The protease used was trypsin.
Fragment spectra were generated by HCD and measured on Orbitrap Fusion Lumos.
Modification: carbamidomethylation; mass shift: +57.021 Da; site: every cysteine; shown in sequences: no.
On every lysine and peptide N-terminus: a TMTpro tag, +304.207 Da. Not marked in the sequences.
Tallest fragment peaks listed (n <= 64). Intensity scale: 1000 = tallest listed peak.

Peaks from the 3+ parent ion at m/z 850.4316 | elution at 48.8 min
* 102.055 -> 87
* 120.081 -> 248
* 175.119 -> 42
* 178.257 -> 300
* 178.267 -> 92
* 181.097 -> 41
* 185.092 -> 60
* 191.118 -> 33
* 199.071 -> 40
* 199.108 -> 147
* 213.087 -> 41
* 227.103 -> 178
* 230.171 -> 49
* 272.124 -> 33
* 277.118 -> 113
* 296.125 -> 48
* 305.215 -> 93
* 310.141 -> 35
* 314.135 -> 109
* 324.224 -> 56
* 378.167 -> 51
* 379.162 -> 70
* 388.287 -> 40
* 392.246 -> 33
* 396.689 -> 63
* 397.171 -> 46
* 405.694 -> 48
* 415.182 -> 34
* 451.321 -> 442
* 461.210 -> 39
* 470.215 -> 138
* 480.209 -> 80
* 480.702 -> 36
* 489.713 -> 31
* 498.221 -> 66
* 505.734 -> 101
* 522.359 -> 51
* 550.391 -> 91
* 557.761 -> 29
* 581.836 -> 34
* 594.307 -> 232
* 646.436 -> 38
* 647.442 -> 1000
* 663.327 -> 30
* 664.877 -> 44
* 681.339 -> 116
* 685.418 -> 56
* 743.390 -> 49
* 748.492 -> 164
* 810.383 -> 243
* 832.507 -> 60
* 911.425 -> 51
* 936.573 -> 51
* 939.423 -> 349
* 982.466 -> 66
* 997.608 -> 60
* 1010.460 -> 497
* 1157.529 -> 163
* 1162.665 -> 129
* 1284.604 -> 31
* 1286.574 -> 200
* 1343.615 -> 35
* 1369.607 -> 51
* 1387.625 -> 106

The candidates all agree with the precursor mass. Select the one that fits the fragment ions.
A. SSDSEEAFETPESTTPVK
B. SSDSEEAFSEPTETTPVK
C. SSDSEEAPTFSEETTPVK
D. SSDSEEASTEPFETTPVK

SSDSEEAFETPESTTPVK, labeled A. Matched fragment ions of the b and y series: 17 for A, 12 for B, 11 for C and 11 for D.

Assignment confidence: very strong
Fragment annotation: 102.055 -> imm E | 120.081 -> imm F | 181.097 -> internal-TP-18 | 199.108 -> internal-TP | 227.103 -> internal-PE | 277.118 -> internal-FE | 296.125 -> internal-PES-18 | 305.215 -> cleaved tag | 314.135 -> internal-PES | 324.224 -> y3(2+) | 378.167 -> internal-FET | 392.246 -> b1 | 415.182 -> internal-TPES | 451.321 -> y1 | 550.391 -> y2 | 581.836 -> y8(2+) | 594.307 -> b3 | 647.442 -> y3 | 663.327 -> b4-18 | 681.339 -> b4 | 748.492 -> y4 | 810.383 -> b5 | 832.507 -> y5-17 | 911.425 -> a6 | 936.573 -> y6 | 939.423 -> b6 | 982.466 -> a7 | 1010.460 -> b7 | 1157.529 -> b8 | 1162.665 -> y8 | 1286.574 -> b9 | 1369.607 -> b10-18 | 1387.625 -> b10